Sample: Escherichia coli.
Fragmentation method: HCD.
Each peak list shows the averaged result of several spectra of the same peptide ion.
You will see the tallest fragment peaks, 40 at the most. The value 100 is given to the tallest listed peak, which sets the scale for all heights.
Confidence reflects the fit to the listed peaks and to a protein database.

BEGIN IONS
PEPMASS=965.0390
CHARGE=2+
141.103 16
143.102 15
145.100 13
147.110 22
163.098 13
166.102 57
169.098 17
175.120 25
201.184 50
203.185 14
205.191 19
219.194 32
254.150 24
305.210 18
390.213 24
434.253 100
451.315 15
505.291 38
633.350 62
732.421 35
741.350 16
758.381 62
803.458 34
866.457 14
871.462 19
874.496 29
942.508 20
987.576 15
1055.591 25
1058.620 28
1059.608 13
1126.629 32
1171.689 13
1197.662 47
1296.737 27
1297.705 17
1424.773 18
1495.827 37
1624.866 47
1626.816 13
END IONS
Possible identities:
* (itraq8)-EAQVAALAIPAAESQR (99%)
Modifications: an iTRAQ 8-plex tag on the N-terminus; Theoretical neutral mass: 1928.0634 Da; Intensity explained: 68%
Annotated peaks: {"175.120": "y1", "390.213": "y3", "758.381": "y7", "871.462": "y8", "942.508": "y9", "1055.591": "y10", "1126.629": "y11", "1197.662": "y12", "1296.737": "y13", "1424.773": "y14", "1495.827": "y15", "434.253": "b1", "505.291": "b2", "633.350": "b3", "732.421": "b4", "803.458": "b5", "874.496": "b6", "987.576": "b7", "1058.620": "b8", "1171.689": "b9", "741.350": "y7-17", "141.103": "int. PA-28", "169.098": "int. PA", "305.210": "intact tag", "1059.608": "b8 isotope"}